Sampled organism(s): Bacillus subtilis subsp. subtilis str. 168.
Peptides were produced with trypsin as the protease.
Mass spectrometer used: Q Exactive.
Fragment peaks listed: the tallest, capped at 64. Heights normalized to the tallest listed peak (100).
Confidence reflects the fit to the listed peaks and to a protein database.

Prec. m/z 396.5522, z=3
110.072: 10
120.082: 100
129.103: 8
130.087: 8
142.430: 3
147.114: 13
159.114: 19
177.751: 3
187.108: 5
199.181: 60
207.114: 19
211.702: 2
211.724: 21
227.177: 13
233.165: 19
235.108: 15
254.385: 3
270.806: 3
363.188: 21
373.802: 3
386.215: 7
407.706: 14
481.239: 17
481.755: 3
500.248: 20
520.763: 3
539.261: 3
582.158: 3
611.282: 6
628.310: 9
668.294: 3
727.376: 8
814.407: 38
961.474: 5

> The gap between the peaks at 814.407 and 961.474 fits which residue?
The difference is 147.067, which corresponds to phenylalanine (F), residue mass 147.068.

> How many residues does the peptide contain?
Residues: 10.

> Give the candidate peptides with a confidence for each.
LLFSVQHSEK (confident, 99%)

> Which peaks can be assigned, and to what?
120.082 -> imm F | 199.181 -> a2 | 814.407 -> y7 | 363.188 -> y3 | 500.248 -> y4 | 207.114 -> FS-CO internal | 159.114 -> SV-CO internal | 481.239 -> y8^2 | 235.108 -> FS internal | 407.706 -> y7^2 | 227.177 -> b2 | 147.114 -> y1 | 110.072 -> imm H | 628.310 -> y5 | 130.087 -> y1-NH3 | 727.376 -> y6 | 129.103 -> y1-H2O | 611.282 -> y5-NH3 | 187.108 -> SV internal | 961.474 -> y8